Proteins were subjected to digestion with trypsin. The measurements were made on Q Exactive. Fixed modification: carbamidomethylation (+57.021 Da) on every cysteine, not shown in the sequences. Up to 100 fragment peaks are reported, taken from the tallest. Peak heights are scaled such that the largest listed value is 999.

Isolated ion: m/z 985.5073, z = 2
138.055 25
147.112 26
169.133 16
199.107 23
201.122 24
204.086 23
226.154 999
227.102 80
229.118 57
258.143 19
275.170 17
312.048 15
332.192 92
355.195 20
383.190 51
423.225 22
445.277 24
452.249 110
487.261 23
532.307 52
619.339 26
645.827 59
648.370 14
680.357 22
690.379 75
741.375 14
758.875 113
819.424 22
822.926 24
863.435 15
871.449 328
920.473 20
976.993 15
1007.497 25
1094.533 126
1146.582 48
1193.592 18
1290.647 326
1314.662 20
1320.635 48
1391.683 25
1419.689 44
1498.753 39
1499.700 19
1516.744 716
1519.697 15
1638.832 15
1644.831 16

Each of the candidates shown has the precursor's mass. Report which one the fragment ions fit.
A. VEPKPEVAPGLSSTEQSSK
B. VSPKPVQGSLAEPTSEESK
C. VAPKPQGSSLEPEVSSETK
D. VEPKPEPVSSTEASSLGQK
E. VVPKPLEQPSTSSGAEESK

Answer: D
Matched b and y fragment ions: 11 for A, 1 for B, 1 for C, 23 for D and 1 for E.

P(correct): 0.99
Interpreted peaks:
226.154 → int PK
1516.744 → y15
871.449 → y17²⁺
1290.647 → y13
1094.533 → y11
758.875 → y15²⁺
452.249 → int EPKP
332.192 → y3
227.102 → int EP
690.379 → y7
645.827 → y13²⁺
229.118 → b2
532.307 → y5
1419.689 → y14
147.112 → y1
619.339 → y6
1007.497 → y10
445.277 → y4
822.926 → y16²⁺
201.122 → a2
199.107 → int EP-CO
680.357 → b6
819.424 → y8
423.225 → int PEPV
355.195 → int EPK
920.473 → y9
258.143 → y2-NH3
1499.700 → y15-NH3
1193.592 → y12
275.170 → y2
1644.831 → y16
1638.832 → b16
976.993 → p-NH3²⁺
648.370 → int PKPEPV